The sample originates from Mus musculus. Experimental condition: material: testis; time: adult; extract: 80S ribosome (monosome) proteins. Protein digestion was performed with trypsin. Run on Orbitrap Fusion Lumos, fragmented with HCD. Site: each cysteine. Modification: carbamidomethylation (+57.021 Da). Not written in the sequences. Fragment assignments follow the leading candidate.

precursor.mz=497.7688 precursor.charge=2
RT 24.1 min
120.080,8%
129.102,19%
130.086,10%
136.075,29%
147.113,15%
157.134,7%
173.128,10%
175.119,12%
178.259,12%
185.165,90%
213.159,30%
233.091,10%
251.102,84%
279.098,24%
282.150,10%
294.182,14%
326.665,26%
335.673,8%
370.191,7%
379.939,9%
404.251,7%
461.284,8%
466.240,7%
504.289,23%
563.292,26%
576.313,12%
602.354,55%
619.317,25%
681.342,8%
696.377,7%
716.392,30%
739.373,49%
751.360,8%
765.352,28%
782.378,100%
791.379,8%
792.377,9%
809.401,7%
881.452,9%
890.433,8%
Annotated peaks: {"175.12": "y1", "504.29": "y4", "619.32": "y5", "782.38": "y6", "881.45": "y7", "213.16": "b2", "765.35": "y6-NH3", "185.17": "a2", "136.08": "immonium Y"}
Likeliest peptide: LVYDTK[Carbamyl]GR (90%)
Elemental formula: C43H71N13O14
Calculated mass: 993.5243 Da
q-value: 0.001
Precursor neutral mass: 993.523 Da
Residues whose order the peaks leave open: T5-G7